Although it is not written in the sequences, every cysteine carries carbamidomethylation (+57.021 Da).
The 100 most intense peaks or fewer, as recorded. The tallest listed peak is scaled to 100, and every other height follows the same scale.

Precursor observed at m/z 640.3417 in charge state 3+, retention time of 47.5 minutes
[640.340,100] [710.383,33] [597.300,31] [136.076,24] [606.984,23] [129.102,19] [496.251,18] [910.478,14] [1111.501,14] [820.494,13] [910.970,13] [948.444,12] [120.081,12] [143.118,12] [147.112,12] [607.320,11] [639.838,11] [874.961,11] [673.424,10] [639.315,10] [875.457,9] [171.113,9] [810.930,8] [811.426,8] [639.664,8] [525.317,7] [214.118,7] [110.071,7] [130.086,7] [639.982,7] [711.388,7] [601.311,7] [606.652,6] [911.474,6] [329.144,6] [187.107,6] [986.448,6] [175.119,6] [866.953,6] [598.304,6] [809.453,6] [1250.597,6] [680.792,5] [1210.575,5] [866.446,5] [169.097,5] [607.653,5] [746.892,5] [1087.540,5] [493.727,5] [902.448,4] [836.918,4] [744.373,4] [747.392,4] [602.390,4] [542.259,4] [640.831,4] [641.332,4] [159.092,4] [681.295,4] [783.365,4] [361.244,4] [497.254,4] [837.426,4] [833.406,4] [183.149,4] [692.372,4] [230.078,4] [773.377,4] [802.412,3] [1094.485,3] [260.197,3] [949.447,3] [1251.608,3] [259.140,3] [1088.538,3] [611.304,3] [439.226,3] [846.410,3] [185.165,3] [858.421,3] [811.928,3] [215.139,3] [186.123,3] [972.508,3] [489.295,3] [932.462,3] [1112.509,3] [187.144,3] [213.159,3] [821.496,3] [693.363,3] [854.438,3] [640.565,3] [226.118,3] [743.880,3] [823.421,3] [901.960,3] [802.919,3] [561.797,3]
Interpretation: VAQQCRENIFAIQTLK (0.99)
Mods: only the fixed ones
Chemical formula: C83H139N25O25S
Theoretical neutral mass: 1918.0095 Da
Precursor mass error: -3.2 ppm
Share of listed intensity explained: 40%
Backbone bonds with an ion: 10 of 15
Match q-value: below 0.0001
Precursor neutral mass: 1918.003 Da
Residues whose order the peaks leave open: Q4-N8, I12-Q13
Explained peaks: 147.112 y1; 260.197 y2; 361.244 y3; 602.390 y5; 673.424 y6; 820.494 y7; 810.930 y13++; 874.961 y14++; 910.478 y15++; 607.320 y15+++; 171.113 b2; 986.448 b8; 493.727 b8++; 129.102 y1-H2O; 130.086 y1-NH3; 802.412 y13-NH3++; 866.446 y14-NH3++; 143.118 a2; 640.340 precursor+++; 120.081 Imm-F; 607.653 y15+++ isotope; 802.919 y13-NH3++ isotope; 811.426 y13++ isotope; 811.928 y13++ 2nd isotope; 821.496 y7 isotope; 866.953 y14-NH3++ isotope; 875.457 y14++ isotope

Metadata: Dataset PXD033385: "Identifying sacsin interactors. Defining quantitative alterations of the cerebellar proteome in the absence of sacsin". Species in the dataset: Homo sapiens and Mus musculus. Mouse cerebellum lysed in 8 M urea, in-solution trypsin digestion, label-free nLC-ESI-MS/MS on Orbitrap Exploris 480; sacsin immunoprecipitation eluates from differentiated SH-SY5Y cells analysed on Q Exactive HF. Sample conditions: strain: C57BL/6; material: cerebellum; genotype: wild type; extract: whole tissue lysate (8 M urea); method: Orbitrap Exploris 480. Digestion protease: trypsin. The experiment used HCD for fragmentation.